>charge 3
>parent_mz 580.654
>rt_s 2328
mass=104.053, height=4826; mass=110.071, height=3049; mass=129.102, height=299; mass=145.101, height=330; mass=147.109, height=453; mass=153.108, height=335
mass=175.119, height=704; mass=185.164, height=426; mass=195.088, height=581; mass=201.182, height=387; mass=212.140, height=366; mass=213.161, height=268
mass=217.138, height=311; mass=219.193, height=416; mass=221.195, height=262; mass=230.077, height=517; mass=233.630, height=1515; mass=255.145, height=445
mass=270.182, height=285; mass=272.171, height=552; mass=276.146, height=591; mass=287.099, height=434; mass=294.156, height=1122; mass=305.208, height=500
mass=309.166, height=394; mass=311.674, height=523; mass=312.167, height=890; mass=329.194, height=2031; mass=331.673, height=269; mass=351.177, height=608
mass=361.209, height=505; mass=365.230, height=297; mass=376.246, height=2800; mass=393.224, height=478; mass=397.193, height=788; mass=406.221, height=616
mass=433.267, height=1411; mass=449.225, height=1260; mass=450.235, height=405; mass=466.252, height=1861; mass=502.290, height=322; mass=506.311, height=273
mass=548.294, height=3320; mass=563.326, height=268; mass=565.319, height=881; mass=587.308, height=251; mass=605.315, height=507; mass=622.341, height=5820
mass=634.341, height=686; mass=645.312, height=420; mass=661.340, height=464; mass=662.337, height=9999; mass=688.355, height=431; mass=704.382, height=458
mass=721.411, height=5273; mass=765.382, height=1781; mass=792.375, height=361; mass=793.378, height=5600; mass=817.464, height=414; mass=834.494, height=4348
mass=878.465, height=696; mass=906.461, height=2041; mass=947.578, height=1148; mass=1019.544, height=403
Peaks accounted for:
- 104.053: Imm-M
- 110.071: Imm-H
- 175.119: y1
- 185.164: internal LV-CO
- 195.088: internal HG
- 213.161: internal LV
- 230.077: internal N(+0.98)N
- 233.630: y4++
- 255.145: y2-NH3
- 270.182: internal LVG
- 272.171: y2
- 287.099: internal GN(+0.98)N
- 294.156: internal GVH
- 311.674: y6++
- 312.167: y3-NH3
- 329.194: y3
- 351.177: internal GVHG
- 361.209: y7++
- 376.246: b1
- 393.224: internal VGVH
- 433.267: b2
- 449.225: y4-NH3
- 466.252: y4
- 548.294: b3
- 565.319: y5
- 605.315: y6-NH3
- 622.341: y6
- 634.341: a4
- 645.312: b4-NH3
- 662.337: b4
- 704.382: y7-NH3
- 721.411: y7
- 765.382: a5
- 793.378: b5
- 817.464: y8-NH3
- 834.494: y8
- 878.465: a6
- 906.461: b6
- 947.578: y9
- 1019.544: b7
Rank 1: (+304.21)-AGN(+0.98)NMLLVGVHGPR
Match confidence: 0.95
Mods: an iTRAQ 8-plex tag on the N-terminus and deamidation on N3 | Formula: C68[13C]7H126N23[15N]O21S | Explained intensity: 88% | Protein match: Filamin A (FLNA, A0A452E7C9) | Protein positions: 2585-2598 | Stretches of unproven order: none

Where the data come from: Source species: Capra hircus. Experimental condition: strain: Anhui white goat; material: ovary; itraq mix: prepubertal and pubertal ovaries. Proteins were proteolysed with trypsin. Run on Q Exactive HF.